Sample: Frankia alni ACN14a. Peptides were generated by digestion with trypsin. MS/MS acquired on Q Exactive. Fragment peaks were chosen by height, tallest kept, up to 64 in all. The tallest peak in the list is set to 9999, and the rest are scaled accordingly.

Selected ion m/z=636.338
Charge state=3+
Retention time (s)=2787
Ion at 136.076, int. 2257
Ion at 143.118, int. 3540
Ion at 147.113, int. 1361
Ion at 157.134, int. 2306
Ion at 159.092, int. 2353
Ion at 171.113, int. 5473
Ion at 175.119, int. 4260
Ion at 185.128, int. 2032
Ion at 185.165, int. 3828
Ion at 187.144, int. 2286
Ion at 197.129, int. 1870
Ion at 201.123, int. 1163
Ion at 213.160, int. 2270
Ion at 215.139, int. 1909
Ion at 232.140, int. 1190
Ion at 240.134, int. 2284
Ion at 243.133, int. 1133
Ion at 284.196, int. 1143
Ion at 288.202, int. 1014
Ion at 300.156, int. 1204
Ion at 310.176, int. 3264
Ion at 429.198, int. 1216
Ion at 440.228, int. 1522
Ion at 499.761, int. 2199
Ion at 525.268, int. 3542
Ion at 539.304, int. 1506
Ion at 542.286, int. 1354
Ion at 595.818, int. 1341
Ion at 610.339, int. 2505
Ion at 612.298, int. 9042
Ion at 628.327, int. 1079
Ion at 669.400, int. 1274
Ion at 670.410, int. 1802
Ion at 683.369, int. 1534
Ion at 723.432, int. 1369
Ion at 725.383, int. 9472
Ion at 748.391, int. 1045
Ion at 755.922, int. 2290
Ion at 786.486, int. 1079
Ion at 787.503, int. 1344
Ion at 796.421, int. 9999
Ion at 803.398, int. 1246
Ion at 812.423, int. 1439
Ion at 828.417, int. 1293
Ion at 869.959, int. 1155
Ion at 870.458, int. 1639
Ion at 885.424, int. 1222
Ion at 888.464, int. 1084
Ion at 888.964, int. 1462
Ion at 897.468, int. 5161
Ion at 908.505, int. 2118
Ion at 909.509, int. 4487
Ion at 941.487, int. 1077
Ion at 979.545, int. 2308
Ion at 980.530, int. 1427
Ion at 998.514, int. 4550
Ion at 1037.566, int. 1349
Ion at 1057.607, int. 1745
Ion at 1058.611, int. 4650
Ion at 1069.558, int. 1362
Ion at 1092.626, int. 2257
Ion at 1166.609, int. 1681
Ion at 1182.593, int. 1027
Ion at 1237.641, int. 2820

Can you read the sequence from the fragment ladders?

For the precursor at m/z 636.338 in charge state 3+, the neutral mass is 1905.992 Da.

y ladder, read from the C-terminal end, beginning with water plus a proton (19.018):
y1 147.113: +128.095 = K
y2 310.176: +163.063 = Y
y4 525.268: +215.092 = a mass that would fit N + T, or Q + S
y5 612.298: +87.030 = S
y6 725.383: +113.085 = L/I
y7 796.421: +71.038 = A
y8 909.509: +113.088 = L/I
y9 1037.566: +128.057 = Q
y10 1166.609: +129.043 = E
y11 1237.641: +71.032 = A
What remains between the final y ion and the whole peptide (MH+)? 669.36 = an unresolved gap

b series read N-terminus first; origin at a proton (1.007):
b2 171.113: +170.106 = a mass that would fit A + V, or G + L/I
b3 284.196: +113.083 = L/I
b5 542.286: +258.090 = possibly E + E
b(n) 870.458: +328.172 = an unresolved gap
b(n) 998.514: +128.056 = Q

From b 542.286, y 1237.641 and the neutral mass: 128.08 = K

The steps fix {170.106}L{258.090}KAEQLALS{215.092}YK, where a mass stands for residues that they leave open. Mass does not tell L from I, so L stands for either.

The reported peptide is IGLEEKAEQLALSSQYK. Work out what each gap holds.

The gap of 170.106 is IG, calculated 170.106.
The gap of 258.090 is EE, calculated 258.085.
The gap of 215.092 is SQ, calculated 215.091.
Whole peptide: calculated 1906.005 Da, measured 1905.992.

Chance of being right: 90%
Assigned peaks:
136.076,Y immonium
143.118,a(2)
147.113,y(1)
157.134,int. LA-CO
171.113,b(2)
185.128,int. LA
201.123,int. LS
215.139,int. LE-CO
243.133,int. LE
284.196,b(3)
300.156,int. GLE
310.176,y(2)
429.198,int. GLEE
499.761,b(9) 2+
525.268,y(4)
542.286,b(5)
612.298,y(5)
683.369,y(12) 2+
725.383,y(6)
796.421,y(7)
812.423,y(14) 2+
870.458,b(8)
888.464,y(16)-H2O 2+
888.964,y(16)-NH3 2+
897.468,y(16) 2+
909.509,y(8)
998.514,b(9)
1037.566,y(9)
1166.609,y(10)
1237.641,y(11)